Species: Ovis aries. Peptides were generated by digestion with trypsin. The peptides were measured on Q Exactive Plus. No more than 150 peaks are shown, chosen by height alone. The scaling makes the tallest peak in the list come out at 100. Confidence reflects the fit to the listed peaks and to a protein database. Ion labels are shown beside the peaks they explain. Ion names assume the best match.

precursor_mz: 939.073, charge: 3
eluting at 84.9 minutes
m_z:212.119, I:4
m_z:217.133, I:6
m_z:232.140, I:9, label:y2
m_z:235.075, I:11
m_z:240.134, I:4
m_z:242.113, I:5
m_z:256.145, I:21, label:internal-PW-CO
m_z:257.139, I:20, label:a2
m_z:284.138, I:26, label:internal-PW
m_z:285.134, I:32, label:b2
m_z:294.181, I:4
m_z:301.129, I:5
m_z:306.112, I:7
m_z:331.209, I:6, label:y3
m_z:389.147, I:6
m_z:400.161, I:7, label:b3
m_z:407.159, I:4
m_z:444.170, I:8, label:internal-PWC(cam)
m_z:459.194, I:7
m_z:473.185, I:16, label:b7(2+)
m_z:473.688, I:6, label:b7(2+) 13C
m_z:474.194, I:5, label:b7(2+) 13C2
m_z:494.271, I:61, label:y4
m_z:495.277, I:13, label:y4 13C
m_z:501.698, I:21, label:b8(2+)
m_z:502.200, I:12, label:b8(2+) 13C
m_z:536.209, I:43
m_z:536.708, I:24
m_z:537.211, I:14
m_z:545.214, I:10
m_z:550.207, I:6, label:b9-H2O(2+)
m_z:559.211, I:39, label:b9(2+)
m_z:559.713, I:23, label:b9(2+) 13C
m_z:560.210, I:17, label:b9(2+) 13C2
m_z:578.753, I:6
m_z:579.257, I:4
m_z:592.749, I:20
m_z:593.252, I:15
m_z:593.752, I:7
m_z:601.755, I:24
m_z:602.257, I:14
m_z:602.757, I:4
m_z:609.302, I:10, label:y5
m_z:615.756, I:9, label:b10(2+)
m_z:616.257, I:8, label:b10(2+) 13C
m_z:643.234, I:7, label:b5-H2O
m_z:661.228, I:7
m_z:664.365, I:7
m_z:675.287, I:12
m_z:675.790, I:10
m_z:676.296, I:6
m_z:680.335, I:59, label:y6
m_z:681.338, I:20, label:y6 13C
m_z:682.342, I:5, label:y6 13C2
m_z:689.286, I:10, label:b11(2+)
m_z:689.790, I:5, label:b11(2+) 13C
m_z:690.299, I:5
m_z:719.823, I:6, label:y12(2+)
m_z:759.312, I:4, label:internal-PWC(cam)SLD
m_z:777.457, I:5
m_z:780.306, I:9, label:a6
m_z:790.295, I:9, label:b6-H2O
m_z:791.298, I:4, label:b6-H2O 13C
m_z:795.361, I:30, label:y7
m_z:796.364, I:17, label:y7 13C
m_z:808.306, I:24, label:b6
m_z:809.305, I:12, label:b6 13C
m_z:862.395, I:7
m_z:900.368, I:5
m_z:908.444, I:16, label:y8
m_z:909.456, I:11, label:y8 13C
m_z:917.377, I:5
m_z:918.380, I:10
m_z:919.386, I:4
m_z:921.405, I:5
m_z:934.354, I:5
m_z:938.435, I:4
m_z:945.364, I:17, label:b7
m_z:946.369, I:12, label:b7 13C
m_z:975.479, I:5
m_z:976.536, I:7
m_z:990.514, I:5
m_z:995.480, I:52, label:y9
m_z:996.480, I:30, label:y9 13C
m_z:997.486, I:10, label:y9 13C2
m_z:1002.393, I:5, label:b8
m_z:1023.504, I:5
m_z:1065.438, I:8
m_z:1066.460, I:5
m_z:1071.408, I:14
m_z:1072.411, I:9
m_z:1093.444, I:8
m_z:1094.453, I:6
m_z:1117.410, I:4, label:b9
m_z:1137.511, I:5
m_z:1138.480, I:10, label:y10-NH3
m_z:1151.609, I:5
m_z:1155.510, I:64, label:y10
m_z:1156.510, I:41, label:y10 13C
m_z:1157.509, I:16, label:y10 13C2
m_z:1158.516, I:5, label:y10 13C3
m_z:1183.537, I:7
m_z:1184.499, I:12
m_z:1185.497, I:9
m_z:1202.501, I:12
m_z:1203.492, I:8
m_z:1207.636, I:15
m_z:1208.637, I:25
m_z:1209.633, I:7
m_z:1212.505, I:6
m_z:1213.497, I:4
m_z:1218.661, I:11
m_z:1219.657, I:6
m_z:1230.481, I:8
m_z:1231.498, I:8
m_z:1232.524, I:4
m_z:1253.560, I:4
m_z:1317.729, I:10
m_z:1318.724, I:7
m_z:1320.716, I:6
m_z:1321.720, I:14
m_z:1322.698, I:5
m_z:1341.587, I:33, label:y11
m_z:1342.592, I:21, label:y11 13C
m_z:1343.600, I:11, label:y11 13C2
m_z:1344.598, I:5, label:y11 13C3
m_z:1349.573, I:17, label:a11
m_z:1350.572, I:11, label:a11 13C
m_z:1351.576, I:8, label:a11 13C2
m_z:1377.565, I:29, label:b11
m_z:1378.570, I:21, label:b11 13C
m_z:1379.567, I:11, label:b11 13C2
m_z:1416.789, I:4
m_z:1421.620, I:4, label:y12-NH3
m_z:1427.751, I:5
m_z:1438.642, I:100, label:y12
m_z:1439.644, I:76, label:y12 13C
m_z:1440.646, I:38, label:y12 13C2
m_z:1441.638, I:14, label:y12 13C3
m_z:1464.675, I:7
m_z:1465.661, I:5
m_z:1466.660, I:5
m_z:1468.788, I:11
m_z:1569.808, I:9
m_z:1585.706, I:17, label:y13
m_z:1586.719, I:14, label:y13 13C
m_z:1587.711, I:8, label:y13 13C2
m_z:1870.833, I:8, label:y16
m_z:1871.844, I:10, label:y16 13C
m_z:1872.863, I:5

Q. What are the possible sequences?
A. HFDC(cam)TFHGS(fo)IFPWC(cam)SLDADYVGR
ID confidence: strong

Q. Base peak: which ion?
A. m/z 1438.642 is labelled y12, which refers to the last 12 residues (PWCSLDADYVGR), charge 1+.

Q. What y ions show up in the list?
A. y2, y3, y4, y5, y6, y7, y8, y9, y10, y11, y12, y13 and y16.

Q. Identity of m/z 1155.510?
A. The annotation at m/z 1155.510 is y10, which stands for the last 10 residues (CSLDADYVGR), charge 1+.

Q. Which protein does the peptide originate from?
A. Binder of sperm 1 (rsvp14, B7VBV2), residues 55 to 77; the same sequence is also encoded elsewhere (other genes: 1).